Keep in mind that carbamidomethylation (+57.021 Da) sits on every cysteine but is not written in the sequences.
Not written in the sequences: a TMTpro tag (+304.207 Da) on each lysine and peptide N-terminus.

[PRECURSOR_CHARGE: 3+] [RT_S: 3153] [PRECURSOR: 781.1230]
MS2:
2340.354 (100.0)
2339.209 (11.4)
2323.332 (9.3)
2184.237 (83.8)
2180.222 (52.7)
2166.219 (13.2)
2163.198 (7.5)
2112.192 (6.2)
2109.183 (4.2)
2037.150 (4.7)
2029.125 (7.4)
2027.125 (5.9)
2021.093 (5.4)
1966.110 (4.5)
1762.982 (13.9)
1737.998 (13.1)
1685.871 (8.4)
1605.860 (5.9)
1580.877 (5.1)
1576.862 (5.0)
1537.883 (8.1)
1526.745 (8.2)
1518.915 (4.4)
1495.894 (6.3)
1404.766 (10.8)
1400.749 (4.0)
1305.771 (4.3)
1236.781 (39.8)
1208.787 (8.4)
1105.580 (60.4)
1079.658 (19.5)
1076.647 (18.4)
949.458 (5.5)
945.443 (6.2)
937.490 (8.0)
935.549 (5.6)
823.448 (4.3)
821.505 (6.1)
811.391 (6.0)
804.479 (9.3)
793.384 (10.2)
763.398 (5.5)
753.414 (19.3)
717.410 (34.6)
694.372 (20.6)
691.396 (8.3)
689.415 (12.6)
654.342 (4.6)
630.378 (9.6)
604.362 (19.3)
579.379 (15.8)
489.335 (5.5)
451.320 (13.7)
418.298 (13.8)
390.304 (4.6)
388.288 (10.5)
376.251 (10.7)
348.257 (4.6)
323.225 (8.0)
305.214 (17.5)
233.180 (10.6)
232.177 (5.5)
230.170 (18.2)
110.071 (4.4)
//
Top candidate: ALDSLKPANEDQK
Estimated probability: 0.99
PTMs: only the fixed ones
Chemical formula: C84[13C]21H176N20[15N]6O32
Calculated monoisotopic mass: 2340.3471 Da
Mass error: +0.0 ppm
Matched intensity: 30%
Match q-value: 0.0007
Source protein: 60 kDa heat shock protein, mitochondrial (Hspd1, P63039)
Protein positions: 450-462
Organism: Rattus norvegicus
Stretches of unproven order: P7-A8, E10-D11
Assigned peaks: y7+ at 1105.580, b6+ at 1236.781, b3+ at 604.362, whole tag at 305.214, y2+ at 579.379, b11+ at 1762.982, y1+ at 451.320, y10+ at 1737.998, b1+ at 376.251, b5+ at 804.479, a6+ at 1208.787, b4+ at 691.396, y8+ at 1537.883, y5+ at 937.490, b2+ at 489.335, a1+ at 348.257, y12+ at 1966.110, b9+ at 1518.915, y4+ at 823.448

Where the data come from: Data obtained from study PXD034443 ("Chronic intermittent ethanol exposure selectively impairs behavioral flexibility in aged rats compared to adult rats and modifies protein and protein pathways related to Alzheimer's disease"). Source species: Rattus norvegicus. Proteins were proteolysed with trypsin. Source instrument: Q Exactive HF.